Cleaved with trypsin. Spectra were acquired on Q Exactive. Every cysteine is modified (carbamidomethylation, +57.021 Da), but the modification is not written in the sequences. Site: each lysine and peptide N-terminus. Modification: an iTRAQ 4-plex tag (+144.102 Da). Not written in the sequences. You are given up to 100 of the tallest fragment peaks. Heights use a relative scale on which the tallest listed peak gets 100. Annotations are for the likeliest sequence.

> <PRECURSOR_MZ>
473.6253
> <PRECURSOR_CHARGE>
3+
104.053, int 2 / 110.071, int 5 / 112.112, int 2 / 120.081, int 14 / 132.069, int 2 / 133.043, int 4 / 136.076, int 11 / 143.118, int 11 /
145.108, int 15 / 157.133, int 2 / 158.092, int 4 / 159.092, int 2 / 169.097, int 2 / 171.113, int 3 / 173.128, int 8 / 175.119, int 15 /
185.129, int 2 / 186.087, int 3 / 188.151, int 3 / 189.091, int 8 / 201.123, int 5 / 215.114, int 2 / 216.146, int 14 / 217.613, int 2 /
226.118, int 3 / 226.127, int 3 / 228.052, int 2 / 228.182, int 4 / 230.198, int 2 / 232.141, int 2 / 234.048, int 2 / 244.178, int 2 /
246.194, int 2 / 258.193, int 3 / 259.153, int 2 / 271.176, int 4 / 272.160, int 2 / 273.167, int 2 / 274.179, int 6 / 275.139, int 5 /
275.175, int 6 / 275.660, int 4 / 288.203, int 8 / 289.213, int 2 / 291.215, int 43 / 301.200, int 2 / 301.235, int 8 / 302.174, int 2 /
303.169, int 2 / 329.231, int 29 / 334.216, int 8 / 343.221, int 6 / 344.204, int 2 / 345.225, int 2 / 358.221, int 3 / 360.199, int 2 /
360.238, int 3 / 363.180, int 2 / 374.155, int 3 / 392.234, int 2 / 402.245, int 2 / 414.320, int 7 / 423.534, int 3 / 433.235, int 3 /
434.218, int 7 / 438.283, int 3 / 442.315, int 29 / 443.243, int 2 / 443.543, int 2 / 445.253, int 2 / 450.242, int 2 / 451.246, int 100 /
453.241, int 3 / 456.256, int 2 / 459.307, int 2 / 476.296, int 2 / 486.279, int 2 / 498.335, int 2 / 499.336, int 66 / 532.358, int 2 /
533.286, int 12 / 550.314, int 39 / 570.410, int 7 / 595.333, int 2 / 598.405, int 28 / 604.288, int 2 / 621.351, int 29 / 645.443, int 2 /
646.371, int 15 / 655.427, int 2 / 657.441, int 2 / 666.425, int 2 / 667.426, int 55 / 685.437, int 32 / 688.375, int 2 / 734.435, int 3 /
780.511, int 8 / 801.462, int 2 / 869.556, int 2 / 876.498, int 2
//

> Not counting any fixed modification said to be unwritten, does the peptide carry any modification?
No, none.

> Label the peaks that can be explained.
291.215 → y1+ +K
451.246 → y2+ +C
226.127 → y2++
550.314 → y3+ +V
275.660 → y3++
621.351 → y4+ +A
734.435 → y5+ +L
216.146 → b1+ +A
329.231 → b2+ +I
442.315 → b3+ +L
499.336 → b4+ +G
598.405 → b5+ +V
685.437 → b6+ +S
869.556 → b8+ +LA
433.235 → y2-H2O+
434.218 → y2-NH3+
217.613 → y2-NH3++
533.286 → y3-NH3+
667.426 → b6-H2O+
780.511 → b7-H2O+
188.151 → a1+
301.235 → a2+
414.320 → a3+
570.410 → a5+
657.441 → a6+
143.118 → internal LG-CO
157.133 → internal LA-CO
171.113 → internal LG
173.128 → internal SL-CO
185.129 → internal LA
201.123 → internal SL
272.160 → internal SLA
133.043 → Imm-C(cam)
145.108 → tag ion

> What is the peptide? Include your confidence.
AILGVSLAVCK
How sure: very high, 99%

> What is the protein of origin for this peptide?
Gamma-enolase (Eno2, P17183), residues 110 to 120; it is shared, with other genes numbering 3.

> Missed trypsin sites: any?
No.

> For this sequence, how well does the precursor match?
The calculated m/z is 473.6263, so the error is -2.1 ppm.

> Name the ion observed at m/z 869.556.
The peak at m/z 869.556 is the ion b8+, which here means the first 8 residues (AILGVSLA), charge 1+.